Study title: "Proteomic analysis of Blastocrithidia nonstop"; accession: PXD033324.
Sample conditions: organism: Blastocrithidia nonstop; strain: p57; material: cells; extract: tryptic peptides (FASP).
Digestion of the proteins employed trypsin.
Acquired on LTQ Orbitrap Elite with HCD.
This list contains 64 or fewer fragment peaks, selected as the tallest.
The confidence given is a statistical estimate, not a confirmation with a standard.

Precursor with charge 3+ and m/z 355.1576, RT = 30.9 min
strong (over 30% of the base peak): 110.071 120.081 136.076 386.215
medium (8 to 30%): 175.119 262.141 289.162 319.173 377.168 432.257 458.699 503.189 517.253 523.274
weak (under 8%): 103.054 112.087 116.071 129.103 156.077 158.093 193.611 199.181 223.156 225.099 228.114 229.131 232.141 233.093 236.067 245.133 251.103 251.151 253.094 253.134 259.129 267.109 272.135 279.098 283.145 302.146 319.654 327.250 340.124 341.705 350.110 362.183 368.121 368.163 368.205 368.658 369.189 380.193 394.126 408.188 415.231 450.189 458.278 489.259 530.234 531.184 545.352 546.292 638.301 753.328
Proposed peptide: FYDDHPGGR (confident)
Mods: none; Formula: C47H62N14O15; Monoisotopic mass: 1062.4519 Da; Error: -0.9 ppm; Explained intensity: 74%; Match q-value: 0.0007
Peak identities: 120.08 (immonium F); 386.22 (y4); 110.07 (immonium H); 136.08 (immonium Y); 377.17 (y7 2+); 289.16 (y3); 175.12 (y1); 262.14 (y5 2+); 523.27 (y5); 458.70 (y8 2+); 369.19 (y4-NH3); 253.09 (int DH); 283.15 (a2); 225.10 (int DH-CO); 193.61 (y4 2+); 368.12 (int DDH); 753.33 (y7); 319.65 (y6 2+); 158.09 (y1-NH3); 638.30 (y6); 368.16 (y7-H2O 2+); 251.10 (int YD-CO); 531.18 (int YDDH); 112.09 (immonium R-NH3); 450.19 (y8-NH3 2+); 272.14 (y3-NH3); 279.10 (int YD); 368.66 (y7-NH3 2+); 232.14 (y2); 368.21 (y4-H2O); 394.13 (int YDD)